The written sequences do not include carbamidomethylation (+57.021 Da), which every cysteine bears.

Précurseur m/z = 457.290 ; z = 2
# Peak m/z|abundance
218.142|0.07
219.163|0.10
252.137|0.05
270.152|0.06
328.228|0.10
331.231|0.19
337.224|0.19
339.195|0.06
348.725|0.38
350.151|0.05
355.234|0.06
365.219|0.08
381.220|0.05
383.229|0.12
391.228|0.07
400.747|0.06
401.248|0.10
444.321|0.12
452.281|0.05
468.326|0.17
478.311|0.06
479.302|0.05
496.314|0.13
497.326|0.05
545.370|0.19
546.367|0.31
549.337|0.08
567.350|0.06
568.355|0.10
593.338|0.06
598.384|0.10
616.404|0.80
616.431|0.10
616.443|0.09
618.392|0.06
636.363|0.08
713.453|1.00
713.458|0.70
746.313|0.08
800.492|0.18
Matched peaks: y3 +LAK (331.231); y4 +L (444.321); y5 +T (545.370); y6 +A (616.404); y7 +P (713.453); y8 +S (800.492); y8++ (400.747); y6-H2O (598.384); y7-NH3++ (348.725); internal PATL (383.229); internal PATLL (496.314); internal PATLLA (567.350)
Possible peptides:
1. LSPATLLAK [near certain]
Modified residues: none; Molecular formula: C42H76N10O12; Calculated monoisotopic mass: 912.5644 Da; Bonds covered: 6 of 8; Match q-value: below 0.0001; Organism: Brucella abortus; Neutral mass: 912.565 Da; Residues the ladder does not order: L7-K9

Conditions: Material from Brucella abortus was analysed. Sample conditions: material: cell lysate; extract: Strep-tag affinity pull-down of MpcA (MagStrep XT beads). The digest was prepared with trypsin. Spectra were acquired on timsTOF Pro.